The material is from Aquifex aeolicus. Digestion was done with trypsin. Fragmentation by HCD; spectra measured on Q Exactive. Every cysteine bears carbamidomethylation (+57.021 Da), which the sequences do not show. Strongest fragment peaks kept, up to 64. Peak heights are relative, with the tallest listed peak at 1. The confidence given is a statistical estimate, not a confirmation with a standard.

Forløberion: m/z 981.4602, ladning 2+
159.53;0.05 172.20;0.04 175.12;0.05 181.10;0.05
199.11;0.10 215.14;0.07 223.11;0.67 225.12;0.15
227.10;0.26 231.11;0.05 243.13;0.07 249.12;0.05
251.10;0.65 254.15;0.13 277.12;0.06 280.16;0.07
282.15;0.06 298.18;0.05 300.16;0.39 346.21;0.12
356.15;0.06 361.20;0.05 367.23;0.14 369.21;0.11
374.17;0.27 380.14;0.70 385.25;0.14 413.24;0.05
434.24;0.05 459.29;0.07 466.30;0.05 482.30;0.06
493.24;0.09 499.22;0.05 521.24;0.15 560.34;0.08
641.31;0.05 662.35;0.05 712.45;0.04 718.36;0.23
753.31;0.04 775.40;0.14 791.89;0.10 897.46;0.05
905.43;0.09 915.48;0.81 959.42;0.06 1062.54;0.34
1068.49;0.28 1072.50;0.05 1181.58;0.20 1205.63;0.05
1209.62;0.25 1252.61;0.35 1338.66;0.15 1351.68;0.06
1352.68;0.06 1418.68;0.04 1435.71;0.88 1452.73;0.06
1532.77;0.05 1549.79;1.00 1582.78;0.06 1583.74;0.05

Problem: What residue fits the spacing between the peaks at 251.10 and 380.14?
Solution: A gap of 129.04 fits glutamate (E), residue mass 129.04.

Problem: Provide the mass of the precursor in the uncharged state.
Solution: 1960.906 Da [(m/z − 1.00728) × 2].

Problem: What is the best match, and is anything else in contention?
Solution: SYEFPEFFPEETIAQK
How sure: confident, 99%

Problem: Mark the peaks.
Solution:
| m/z | ion |
|---|---|
| 346.21 | y(3) |
| 459.29 | y(4) |
| 560.34 | y(5) |
| 915.48 | y(8) |
| 1062.54 | y(9) |
| 1209.62 | y(10) |
| 1338.66 | y(11) |
| 1435.71 | y(12) |
| 718.36 | y(12)++ |
| 1582.78 | y(13) |
| 791.89 | y(13)++ |
| 251.10 | b(2) |
| 380.14 | b(3) |
| 753.31 | b(6) |
| 897.46 | y(8)-H2O |
| 1418.68 | y(12)-NH3 |
| 223.11 | a(2) |
| 199.11 | int PE-CO |
| 215.14 | int TI |
| 227.10 | int PE |
| 249.12 | int EF-CO |
| 277.12 | int EF |
| 356.15 | int PEE |
| 374.17 | int EFP |
| 521.24 | int FPEF |
| 641.31 | int PEETIA |

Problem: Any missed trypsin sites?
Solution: No.

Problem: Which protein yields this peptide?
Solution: Uncharacterized protein (aq_121, O66521), residues 52 to 67.

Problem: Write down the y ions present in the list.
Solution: y3, y4, y5, y8, y9, y10, y11, y12 and y13.

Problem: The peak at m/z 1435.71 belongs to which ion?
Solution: m/z 1435.71: y(12), the last 12 residues (PEFFPEETIAQK), charge 1+.